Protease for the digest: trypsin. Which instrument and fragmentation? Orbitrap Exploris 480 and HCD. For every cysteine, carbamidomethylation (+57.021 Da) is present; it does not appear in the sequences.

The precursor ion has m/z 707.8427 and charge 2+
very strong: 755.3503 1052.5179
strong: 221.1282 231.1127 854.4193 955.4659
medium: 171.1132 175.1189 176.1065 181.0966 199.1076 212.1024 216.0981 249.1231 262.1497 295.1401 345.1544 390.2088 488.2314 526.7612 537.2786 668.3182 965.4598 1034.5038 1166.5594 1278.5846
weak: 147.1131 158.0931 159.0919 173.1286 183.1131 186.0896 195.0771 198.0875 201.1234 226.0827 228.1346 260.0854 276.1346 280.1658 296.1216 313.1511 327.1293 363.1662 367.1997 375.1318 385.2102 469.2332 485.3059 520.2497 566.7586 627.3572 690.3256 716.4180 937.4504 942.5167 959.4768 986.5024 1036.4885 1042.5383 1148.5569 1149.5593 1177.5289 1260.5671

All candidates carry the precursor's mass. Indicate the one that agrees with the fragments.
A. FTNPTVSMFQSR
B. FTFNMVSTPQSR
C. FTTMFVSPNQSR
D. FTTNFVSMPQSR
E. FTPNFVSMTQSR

Candidate A. Totals of matched b and y ions: 13 for A, 5 for B, 5 for C, 5 for D and 6 for E.

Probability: 99%
Assignments: 175.1189: y1, 262.1497: y2, 390.2088: y3, 537.2786: y4, 668.3182: y5, 755.3503: y6, 854.4193: y7, 955.4659: y8, 1052.5179: y9, 526.7612: y9^2+, 1166.5594: y10, 249.1231: b2, 363.1662: b3, 158.0931: y1-17, 520.2497: y4-17, 937.4504: y8-18, 469.2332: y8-18^2+, 1034.5038: y9-18, 1148.5569: y10-18, 231.1127: b2-18, 345.1544: b3-18, 221.1282: a2, 171.1132: int PT-28, 173.1286: int TV-28, 181.0966: int PT-18, 183.1131: int TV-18, 198.0875: int TN-18, 199.1076: int PT, 201.1234: int TV, 212.1024: int NP, 216.0981: int TN, 276.1346: int FQ, 295.1401: int TNP-18, 313.1511: int TNP, 385.2102: int PTVS, 1149.5593: y10-18 isotope